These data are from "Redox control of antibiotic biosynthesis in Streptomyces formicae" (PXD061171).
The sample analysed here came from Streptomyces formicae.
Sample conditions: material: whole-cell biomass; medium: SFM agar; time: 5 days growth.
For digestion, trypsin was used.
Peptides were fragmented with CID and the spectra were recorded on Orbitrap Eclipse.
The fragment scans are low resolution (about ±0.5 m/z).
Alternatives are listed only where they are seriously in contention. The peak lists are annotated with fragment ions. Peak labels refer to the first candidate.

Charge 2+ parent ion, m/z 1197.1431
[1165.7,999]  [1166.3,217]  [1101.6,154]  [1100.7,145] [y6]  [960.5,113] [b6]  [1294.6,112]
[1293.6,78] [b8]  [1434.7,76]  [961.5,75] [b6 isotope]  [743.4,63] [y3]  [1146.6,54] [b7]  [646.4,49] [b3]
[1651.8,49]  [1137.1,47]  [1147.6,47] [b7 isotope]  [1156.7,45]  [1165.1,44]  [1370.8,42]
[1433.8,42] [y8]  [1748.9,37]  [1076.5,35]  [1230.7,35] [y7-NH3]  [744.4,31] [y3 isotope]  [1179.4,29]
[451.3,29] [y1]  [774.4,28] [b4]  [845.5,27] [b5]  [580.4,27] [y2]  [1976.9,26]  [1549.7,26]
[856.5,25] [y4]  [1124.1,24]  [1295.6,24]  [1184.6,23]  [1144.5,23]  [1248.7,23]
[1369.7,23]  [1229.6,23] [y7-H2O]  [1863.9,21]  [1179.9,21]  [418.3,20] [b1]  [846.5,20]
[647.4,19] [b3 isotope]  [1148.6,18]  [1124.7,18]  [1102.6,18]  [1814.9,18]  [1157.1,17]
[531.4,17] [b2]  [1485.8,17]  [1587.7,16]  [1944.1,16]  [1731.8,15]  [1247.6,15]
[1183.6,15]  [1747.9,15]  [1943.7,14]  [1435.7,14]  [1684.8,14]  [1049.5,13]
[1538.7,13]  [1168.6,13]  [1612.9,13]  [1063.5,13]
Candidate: (tmtpro)-ILDQADWM(ox)PFLYEK(tmtpro) 99%
Mods: a TMTpro tag on the N-terminus, oxidation on M8 and a TMTpro tag on K14; Matched intensity: 28%; Backbone bonds with an ion: 12 of 13; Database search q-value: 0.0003; Source protein: Oligopeptide ABC transporter, periplasmic oligopeptide-binding protein OppA (KY5_5630, A0A291QGG7); Protein positions: 540-553; Protein's organism: Streptomyces formicae